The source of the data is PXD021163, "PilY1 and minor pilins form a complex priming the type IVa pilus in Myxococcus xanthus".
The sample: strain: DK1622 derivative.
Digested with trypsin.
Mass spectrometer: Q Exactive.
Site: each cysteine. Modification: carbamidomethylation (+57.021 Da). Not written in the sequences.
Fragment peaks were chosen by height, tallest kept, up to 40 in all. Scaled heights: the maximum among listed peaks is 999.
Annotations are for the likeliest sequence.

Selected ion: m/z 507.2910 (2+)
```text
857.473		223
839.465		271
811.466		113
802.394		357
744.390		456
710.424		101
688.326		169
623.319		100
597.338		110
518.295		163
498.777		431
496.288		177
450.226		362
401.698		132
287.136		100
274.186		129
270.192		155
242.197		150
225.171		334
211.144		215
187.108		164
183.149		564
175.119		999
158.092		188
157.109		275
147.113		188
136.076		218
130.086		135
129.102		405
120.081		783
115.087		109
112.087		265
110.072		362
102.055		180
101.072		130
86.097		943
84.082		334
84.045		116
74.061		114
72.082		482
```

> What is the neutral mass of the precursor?
Result 1012.567 Da; calc: (m/z − 1.00728) × 2.

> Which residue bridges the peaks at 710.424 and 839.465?
The two peaks differ by 129.041; this matches glutamate (E), residue mass 129.043.

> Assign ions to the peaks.
Imm-T (74.061), Imm-E-18 (84.045), Imm-L/I (86.097), Imm-E (102.055), Imm-R-17 (112.087), y1-18 (157.109), y1-17 (158.092), y1 (175.119), a2 (242.197), b2 (270.192), y2-17 (287.136), b4 (496.288), parent-17(2+) (498.777), y4 (518.295), b5 (597.338), b6 (710.424), y6 (744.390), a7 (811.466), b7 (839.465), y7 (857.473)

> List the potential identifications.
RIPETLER [firm, 99%]

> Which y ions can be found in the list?
y1, y4, y6 and y7.